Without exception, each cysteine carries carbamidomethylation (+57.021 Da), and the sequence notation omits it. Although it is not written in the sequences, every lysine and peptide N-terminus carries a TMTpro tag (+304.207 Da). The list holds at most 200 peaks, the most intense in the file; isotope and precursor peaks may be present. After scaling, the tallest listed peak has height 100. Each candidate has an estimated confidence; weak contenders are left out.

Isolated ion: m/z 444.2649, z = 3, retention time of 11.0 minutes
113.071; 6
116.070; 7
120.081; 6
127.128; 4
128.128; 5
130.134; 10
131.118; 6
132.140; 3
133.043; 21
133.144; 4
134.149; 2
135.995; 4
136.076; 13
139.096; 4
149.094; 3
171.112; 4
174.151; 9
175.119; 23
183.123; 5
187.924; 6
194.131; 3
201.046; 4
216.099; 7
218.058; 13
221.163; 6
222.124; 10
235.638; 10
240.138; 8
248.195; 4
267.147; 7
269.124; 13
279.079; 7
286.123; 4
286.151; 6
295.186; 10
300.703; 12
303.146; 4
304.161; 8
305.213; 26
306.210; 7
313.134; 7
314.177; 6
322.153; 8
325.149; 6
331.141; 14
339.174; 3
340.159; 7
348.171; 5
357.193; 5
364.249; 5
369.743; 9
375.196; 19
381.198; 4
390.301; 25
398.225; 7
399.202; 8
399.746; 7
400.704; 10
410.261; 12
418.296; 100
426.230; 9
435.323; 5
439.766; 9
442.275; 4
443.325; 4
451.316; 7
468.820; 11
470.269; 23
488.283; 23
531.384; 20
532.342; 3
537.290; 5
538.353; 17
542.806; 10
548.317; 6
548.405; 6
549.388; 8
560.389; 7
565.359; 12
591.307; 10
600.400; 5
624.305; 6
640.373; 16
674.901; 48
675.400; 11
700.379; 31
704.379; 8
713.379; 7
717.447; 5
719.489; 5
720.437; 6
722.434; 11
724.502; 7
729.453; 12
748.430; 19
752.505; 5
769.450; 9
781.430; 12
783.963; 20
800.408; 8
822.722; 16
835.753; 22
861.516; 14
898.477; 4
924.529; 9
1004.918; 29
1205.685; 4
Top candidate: not identified
Neutral mass: 1329.773 Da

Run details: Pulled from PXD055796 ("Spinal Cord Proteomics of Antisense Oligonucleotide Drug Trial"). The material is from Homo sapiens. Sample conditions: run type: fraction series; material: spinal cord tissue; extract: high-pH reversed-phase peptide fraction; fraction: 23. The peptides result from digestion with trypsin. The fragmentation method was HCD, and the measurements were made on Orbitrap Astral.